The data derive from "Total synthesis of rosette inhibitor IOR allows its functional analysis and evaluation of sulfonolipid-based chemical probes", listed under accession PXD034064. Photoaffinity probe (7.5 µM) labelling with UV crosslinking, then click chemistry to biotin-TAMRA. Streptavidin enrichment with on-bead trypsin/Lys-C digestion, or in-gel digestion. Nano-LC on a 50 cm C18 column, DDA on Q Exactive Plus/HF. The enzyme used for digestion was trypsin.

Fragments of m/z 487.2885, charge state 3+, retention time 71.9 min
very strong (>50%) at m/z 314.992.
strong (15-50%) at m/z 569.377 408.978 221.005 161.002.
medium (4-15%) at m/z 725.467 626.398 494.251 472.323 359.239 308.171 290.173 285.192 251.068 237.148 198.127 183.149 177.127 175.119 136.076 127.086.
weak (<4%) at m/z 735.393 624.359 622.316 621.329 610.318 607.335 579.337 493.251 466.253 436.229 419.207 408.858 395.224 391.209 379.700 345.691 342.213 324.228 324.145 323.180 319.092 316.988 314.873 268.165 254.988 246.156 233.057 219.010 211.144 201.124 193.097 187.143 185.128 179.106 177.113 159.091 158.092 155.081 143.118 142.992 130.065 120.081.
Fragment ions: y5 = 569.377, y6 = 626.398, y3 = 359.239, y4 = 472.323, b3 = 308.171, y1 = 175.119, y5(2+) = 285.192, b4 = 494.251, y7 = 725.467, b5 = 607.335, y2 = 246.156, immonium W = 159.091, b6 = 735.393, int. GPL = 268.165, a4 = 466.253, y3-17 = 342.213, int. PLL = 324.228, y1-17 = 158.092, a2 = 143.118, a5 = 579.337
Proposed sequence: GLHWLQVGPLLAR
Estimated probability: 99%
Modifications: none | Chemical formula: C69H110N20O15 | Theoretical neutral mass: 1458.8460 Da | Mass error: -1.6 ppm | Bond coverage: 10 of 12 | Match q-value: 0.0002 | Source protein: Uncharacterized protein (PTSG_01884, F2TZ85) | Position in protein: 324-336